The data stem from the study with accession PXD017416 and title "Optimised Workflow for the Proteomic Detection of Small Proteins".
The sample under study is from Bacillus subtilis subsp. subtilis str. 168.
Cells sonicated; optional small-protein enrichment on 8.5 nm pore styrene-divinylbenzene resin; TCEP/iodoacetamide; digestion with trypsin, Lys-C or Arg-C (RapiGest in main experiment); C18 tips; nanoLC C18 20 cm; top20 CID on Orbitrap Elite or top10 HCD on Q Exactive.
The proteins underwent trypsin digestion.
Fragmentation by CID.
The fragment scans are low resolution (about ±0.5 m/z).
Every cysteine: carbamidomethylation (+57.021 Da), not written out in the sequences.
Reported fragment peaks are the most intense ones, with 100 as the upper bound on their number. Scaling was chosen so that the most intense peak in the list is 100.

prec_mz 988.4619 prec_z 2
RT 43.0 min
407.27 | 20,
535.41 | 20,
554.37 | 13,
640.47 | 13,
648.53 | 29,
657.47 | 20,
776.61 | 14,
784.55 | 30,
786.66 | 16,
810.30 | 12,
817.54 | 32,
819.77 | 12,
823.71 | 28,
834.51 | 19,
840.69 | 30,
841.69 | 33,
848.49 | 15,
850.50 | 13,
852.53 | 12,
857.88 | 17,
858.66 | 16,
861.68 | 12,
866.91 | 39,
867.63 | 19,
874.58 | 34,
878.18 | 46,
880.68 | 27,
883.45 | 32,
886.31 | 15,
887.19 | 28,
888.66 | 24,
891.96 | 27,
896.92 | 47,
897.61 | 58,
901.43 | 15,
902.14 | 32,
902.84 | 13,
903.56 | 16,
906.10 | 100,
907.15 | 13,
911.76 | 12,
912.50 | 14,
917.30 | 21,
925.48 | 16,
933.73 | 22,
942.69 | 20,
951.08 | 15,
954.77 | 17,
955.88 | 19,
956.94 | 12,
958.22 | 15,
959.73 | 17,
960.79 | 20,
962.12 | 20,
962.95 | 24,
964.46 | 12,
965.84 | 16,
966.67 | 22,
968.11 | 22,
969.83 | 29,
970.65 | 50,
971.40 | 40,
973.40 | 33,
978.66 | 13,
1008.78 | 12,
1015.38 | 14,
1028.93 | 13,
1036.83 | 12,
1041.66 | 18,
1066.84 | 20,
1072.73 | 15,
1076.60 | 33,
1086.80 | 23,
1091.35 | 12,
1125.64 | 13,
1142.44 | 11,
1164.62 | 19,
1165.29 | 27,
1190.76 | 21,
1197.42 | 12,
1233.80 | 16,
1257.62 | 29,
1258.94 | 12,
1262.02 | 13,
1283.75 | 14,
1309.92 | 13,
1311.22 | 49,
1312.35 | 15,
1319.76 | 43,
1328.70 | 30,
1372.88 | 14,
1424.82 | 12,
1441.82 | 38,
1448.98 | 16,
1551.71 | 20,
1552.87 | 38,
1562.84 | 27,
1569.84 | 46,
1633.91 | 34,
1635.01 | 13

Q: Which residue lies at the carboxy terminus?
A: F (phenylalanine).

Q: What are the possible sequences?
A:
1. NEVANEENNQDALQKLF - secure, 99%

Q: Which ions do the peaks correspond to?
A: 407.27 -> y3, 535.41 -> y4, 648.53 -> y5, 657.47 -> b6, 817.54 -> y14++ or y7-NH3, 834.51 -> y7, 866.91 -> y15++, 883.45 -> b8-NH3, 906.10 -> b16++, 1076.60 -> y9, 1190.76 -> y10, 1257.62 -> b11, 1319.76 -> y11, 1328.70 -> b12, 1441.82 -> b13, 1551.71 -> b14-H2O, 1562.84 -> y13, 1569.84 -> b14, 1633.91 -> y14, 1635.01 -> y14 M+1

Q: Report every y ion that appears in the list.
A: y3, y4, y5, y7, y9, y10, y11, y13, y14 and y15.

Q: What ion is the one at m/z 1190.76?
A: The ion y10 gives the peak at m/z 1190.76; it corresponds to the last 10 residues (NNQDALQKLF), charge 1+.